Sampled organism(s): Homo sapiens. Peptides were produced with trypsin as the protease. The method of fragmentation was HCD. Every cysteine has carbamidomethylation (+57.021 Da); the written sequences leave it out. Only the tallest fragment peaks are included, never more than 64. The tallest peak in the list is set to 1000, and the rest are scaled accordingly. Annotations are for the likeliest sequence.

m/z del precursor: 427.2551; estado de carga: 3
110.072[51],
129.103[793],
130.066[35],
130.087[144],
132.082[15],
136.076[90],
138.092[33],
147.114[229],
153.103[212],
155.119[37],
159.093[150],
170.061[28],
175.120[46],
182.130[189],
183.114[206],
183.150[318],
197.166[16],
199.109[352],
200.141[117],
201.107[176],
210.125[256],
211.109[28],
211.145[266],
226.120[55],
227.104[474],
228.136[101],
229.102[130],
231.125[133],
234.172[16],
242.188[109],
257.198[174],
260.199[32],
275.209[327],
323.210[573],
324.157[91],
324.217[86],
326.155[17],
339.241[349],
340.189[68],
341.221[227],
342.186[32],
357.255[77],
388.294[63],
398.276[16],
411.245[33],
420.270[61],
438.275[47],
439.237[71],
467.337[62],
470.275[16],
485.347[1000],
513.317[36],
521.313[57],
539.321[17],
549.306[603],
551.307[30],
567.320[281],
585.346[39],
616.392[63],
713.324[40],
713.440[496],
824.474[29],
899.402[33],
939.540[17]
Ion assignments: 147.114 = y1; 275.209 = y2; 388.294 = y3; 485.347 = y4; 616.392 = y5; 713.440 = y6; 939.540 = y8; 470.275 = y8++; 228.136 = b2; 341.221 = b3; 438.275 = b4; 567.320 = b5; 129.103 = y1-H2O; 130.087 = y1-NH3; 257.198 = y2-H2O; 467.337 = y4-H2O; 210.125 = b2-H2O; 211.109 = b2-NH3; 323.210 = b3-H2O; 549.306 = b5-H2O; 200.141 = a2; 539.321 = a5; 183.150 = internal LP-CO; 199.109 = internal PQ[+0.9840]-CO; 201.107 = internal PM-CO; 211.145 = internal LP; 227.104 = internal PQ[+0.9840]; 229.102 = internal PM; 242.188 = internal IK; 324.157 = internal PQ[+0.9840]P; 326.155 = internal PMP; 339.241 = internal PIK; 340.189 = internal LPQ[+0.9840]; 342.186 = internal MPI; 439.237 = internal PMPI
Best candidate: QVLPQ[+0.9840]PMPIKK 0.99
Chemical formula: C59H102N14O15S | Calculated monoisotopic mass: 1278.7370 Da | Precursor mass error: +5.1 ppm | Explained intensity: 81% | Cleavages seen: 9 of 10 | From protein: Rabphilin-3A (RPH3A, Q9Y2J0) | Residues: 164-174 | Organism: Homo sapiens | Neutral mass: 1278.743 Da